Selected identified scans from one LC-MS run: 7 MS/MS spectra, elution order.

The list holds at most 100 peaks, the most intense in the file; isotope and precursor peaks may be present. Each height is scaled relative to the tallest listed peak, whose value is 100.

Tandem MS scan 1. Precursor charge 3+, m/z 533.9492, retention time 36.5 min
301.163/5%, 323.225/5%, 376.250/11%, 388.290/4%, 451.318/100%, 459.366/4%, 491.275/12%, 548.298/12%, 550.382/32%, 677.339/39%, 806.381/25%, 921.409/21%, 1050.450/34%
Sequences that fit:
1. (+304.21)-ADGEEDEVK(+304.21), probability 99%
Mass error: -1.7 ppm; Bond coverage: 8 of 8; Protein: Spliceosome associated factor 3, U4/U6 recycling protein (SART3, Q15020); Taxon: Homo sapiens; Order not shown by the fragments: none
Ion assignments: 376.250 b1, 451.318 y1, 491.275 b2, 548.298 b3, 550.382 y2, 677.339 b4, 806.381 b5, 921.409 b6, 1050.450 b7

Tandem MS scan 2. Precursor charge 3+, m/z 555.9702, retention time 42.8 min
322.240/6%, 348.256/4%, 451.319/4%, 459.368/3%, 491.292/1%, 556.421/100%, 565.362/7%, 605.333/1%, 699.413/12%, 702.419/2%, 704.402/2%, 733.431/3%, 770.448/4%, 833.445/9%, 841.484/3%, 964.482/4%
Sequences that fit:
1. (+304.21)-WGGVEMHNK(+304.21), probability 99%
Mass error: -4.0 ppm; Bond coverage: 7 of 8; Protein: Hexokinase-2 (HK2, P52789); Taxon: Homo sapiens; Order not shown by the fragments: none
Ion assignments: 451.319 y1, 491.292 b1, 565.362 y2, 605.333 b3, 702.419 y3, 704.402 b4, 833.445 b5, 964.482 b6

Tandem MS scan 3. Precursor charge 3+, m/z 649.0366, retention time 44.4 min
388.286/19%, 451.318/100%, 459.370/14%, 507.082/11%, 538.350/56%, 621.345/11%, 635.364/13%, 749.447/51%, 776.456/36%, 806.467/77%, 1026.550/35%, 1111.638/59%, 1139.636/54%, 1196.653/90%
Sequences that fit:
1. (+304.21)-RLSDYSIGPNSK(+304.21), probability 99%
Mass error: -2.4 ppm; Bond coverage: 6 of 11; Protein: Ubiquitin-like protein 4A (UBL4A, P11441); Taxon: Homo sapiens; Order not shown by the fragments: R1-D4, Y5-S6, P9-N10
Ion assignments: 451.318 y1, 538.350 y2, 635.364 y3-NH3, 749.447 y4, 776.456 b4, 806.467 y5, 1026.550 b6, 1111.638 a7, 1139.636 b7, 1196.653 b8

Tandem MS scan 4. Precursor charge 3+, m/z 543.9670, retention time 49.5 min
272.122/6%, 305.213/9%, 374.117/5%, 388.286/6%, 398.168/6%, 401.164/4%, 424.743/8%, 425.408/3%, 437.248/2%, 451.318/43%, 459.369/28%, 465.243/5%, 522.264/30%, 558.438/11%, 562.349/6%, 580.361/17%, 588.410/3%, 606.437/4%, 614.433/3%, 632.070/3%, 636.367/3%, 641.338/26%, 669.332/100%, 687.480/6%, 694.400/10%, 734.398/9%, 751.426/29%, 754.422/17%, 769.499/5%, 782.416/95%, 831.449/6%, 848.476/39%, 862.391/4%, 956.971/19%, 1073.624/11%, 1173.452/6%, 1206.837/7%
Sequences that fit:
1. (+304.21)-C(+57.02)GFLPGNEK(+304.21), probability 99%
Mass error: -3.1 ppm; Bond coverage: 8 of 8; Protein: Proteasome activator complex subunit 2 (PSME2, Q9UL46); Taxon: Homo sapiens; Order not shown by the fragments: none
Ion assignments: 305.213 intact tag, 398.168 PGNE internal, 424.743 y5++, 437.248 a1, 451.318 y1, 465.243 b1, 522.264 b2, 562.349 y2-H2O, 580.361 y2, 641.338 a3, 669.332 b3, 694.400 y3, 734.398 y4-NH3, 751.426 y4, 754.422 a4, 782.416 b4, 831.449 y5-NH3, 848.476 y5

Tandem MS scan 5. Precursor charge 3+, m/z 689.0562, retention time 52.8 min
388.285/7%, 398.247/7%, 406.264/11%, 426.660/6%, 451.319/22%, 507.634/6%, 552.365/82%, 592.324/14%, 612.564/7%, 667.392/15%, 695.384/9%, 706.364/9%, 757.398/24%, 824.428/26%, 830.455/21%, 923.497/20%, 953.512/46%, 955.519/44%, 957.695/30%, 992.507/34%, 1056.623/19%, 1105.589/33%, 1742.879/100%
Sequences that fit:
1. (+304.21)-TGENFRLIYDTK(+304.21), probability 99%
Mass error: -1.6 ppm; Bond coverage: 8 of 11; Protein: Small ribosomal subunit protein eS4, X isoform (RPS4X, P62701); Taxon: Homo sapiens; Order not shown by the fragments: G2-E3, F5-R6
Ion assignments: 406.264 b1, 451.319 y1, 552.365 y2, 592.324 b3, 667.392 y3, 706.364 b4, 757.398 b10++, 830.455 y4, 992.507 b6-NH3, 1056.623 y6, 1105.589 b7-NH3

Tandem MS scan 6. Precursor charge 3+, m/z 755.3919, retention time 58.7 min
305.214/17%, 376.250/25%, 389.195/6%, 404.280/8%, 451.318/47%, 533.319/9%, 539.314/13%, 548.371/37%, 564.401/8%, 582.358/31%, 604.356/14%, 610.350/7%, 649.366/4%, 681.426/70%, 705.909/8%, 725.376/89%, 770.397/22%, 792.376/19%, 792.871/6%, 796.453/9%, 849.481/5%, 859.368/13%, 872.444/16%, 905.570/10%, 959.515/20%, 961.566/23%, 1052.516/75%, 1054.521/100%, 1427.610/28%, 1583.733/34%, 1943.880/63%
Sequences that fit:
1. (+304.21)-AYADFYRNYDVMK(+304.21), probability 99%
Mass error: -2.4 ppm; Bond coverage: 10 of 12; Protein: Cytochrome c oxidase subunit 6C (COX6C, P09669); Taxon: Homo sapiens; Order not shown by the fragments: Y6-N8
Ion assignments: 305.214 intact tag, 376.250 b1, 451.318 y1, 539.314 b2, 582.358 y2, 610.350 b3, 681.426 y3, 725.376 b4, 770.397 y9++, 792.376 b10++, 792.871 b10++ 13C, 796.453 y4, 872.444 b5, 959.515 y5, 1583.733 b10

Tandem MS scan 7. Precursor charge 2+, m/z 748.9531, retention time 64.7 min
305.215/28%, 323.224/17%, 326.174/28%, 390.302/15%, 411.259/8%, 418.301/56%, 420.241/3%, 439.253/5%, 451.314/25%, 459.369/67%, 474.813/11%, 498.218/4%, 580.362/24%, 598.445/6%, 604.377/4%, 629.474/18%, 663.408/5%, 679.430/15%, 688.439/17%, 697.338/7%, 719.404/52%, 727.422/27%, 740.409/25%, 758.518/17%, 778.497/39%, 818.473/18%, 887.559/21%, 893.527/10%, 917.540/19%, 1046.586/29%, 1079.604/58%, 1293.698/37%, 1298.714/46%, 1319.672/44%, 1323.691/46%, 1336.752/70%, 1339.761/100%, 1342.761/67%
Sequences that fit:
1. (+304.21)-IWDVVEK(+304.21), probability 99%
Mass error: +1.4 ppm; Bond coverage: 6 of 6; Order not shown by the fragments: none
Ion assignments: 305.215 intact tag, 390.302 a1, 418.301 b1, 451.314 y1, 580.362 y2, 604.377 b2, 679.430 y3, 719.404 b3, 778.497 y4, 818.473 b4, 893.527 y5, 917.540 b5, 1046.586 b6, 1079.604 y6

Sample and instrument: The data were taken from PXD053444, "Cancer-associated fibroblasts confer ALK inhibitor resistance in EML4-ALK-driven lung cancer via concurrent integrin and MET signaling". Organism: Homo sapiens. Recorded for this sample: run type: fraction series; extract: whole proteome (no phospho-enrichment); tmt channels: vehicle (DMSO) or ALK inhibitor (AL1), monoculture or coculture with fibroblasts, 4 replicates each; fraction: 19. Digestion: trypsin. Data acquired on Q Exactive.